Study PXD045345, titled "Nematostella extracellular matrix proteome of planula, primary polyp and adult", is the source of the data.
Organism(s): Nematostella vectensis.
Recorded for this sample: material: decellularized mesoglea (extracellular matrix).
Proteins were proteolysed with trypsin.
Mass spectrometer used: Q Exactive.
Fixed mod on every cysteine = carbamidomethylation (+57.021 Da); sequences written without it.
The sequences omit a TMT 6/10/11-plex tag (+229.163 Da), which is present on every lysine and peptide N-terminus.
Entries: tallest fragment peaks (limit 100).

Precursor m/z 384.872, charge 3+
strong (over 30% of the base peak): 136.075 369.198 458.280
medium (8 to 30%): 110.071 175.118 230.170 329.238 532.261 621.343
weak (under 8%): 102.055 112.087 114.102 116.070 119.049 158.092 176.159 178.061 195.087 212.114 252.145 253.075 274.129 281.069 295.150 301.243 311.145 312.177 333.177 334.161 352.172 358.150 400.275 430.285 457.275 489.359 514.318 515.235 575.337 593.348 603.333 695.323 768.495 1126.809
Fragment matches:
* 175.118 = y1 +R
* 312.177 = y2 +H
* 369.198 = y3 +G
* 532.261 = y4 +Y
* 695.323 = y5 +Y
* 329.238 = b1 +V
* 458.280 = b2 +E
* 621.343 = b3 +Y
* 158.092 = y1-NH3
* 295.150 = y2-NH3
* 352.172 = y3-NH3
* 515.235 = y4-NH3
* 603.333 = b3-H2O
* 301.243 = a1
* 430.285 = a2
* 593.348 = a3
* 195.087 = int(GH)
* 358.150 = int(YGH)
* 102.055 = imm E
* 110.071 = imm H
* 112.087 = imm R-NH3
* 136.075 = imm Y
* 230.170 = tag ion
Candidates, best first:
  VEYYGHR (confident)
Modified residues: only the fixed ones
Chemical formula: C50[13C]4H78N13[15N]O14
Intensity explained: 89%
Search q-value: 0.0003
Source protein: Calsequestrin (NEMVEDRAFT_v1g219307, A7SY15)
Protein positions: 138-144